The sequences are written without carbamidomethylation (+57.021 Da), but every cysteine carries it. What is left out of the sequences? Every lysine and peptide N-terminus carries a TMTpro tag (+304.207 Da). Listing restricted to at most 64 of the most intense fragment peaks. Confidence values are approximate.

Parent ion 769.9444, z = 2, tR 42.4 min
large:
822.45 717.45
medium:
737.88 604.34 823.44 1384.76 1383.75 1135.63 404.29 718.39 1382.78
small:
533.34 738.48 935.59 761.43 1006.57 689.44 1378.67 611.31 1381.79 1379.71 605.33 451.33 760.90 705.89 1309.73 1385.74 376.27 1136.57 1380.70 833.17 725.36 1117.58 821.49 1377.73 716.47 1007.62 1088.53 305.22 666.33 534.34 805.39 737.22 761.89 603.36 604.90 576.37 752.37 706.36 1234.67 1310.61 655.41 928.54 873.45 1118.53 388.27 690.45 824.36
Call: VEAIPNCK (very high, 99%)
Chemical formula: C55[13C]14H117N13[15N]4O19S; Calculated mass: 1537.8783 Da; Share of listed intensity explained: 68%; Cleavages seen: 7 of 7; Protein match: Neutral amino acid transporter A (SLC1A4, P43007); Organism: Homo sapiens; Order not shown by the fragments: none
Annotation:
451.33 → y1
611.31 → y2
725.36 → y3
822.45 → y4
935.59 → y5
1006.57 → y6
1135.63 → y7
404.29 → b1
533.34 → b2
604.34 → b3
717.45 → b4
928.54 → b6
1088.53 → b7
1117.58 → y7-H2O
376.27 → a1
576.37 → a3
689.44 → a4
760.90 → parent-H2O 2+
534.34 → b2 isotope
718.39 → b4 isotope
823.44 → y4 isotope
1007.62 → y6 isotope
1136.57 → y7 isotope

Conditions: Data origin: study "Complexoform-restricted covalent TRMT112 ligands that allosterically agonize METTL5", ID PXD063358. Sampled organism(s): Homo sapiens. Chemical proteomic (activity-based protein profiling) study of bicyclopyrrolidine acrylamide stereoprobes to find proteins they engage stereoselectively in human cancer cells, leading to a TRMT112 ligand that acts only in the METTL5 complex. These runs are fractions of one TMT multiplex from protein-directed ABPP in Ramos cells pretreated with non-alkyne competitors or DMSO and then with stereomatched alkyne probes. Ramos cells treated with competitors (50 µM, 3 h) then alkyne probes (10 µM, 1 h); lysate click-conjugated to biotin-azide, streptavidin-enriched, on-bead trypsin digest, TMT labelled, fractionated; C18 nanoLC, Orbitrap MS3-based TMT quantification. Conditions of this sample: strain: Ramos; material: cells; extract: streptavidin enrichment of probe-labelled proteins (protein-directed ABPP); method: TMT multiplex, MS3, Orbitrap; multiplexed conditions: DMSO or competitors FWG-1A, FWG-1B, FWG-2A, FWG-2B (50 µM, 3 h) followed by alkyne probes FWG-3A, FWG-3B, FWG-4A, FWG-4B (10 µM, 1 h); fraction: 07. Digestion protease: trypsin. Note that fragmentation was by CID. Fragment masses are of low resolution, good to about 0.5 m/z.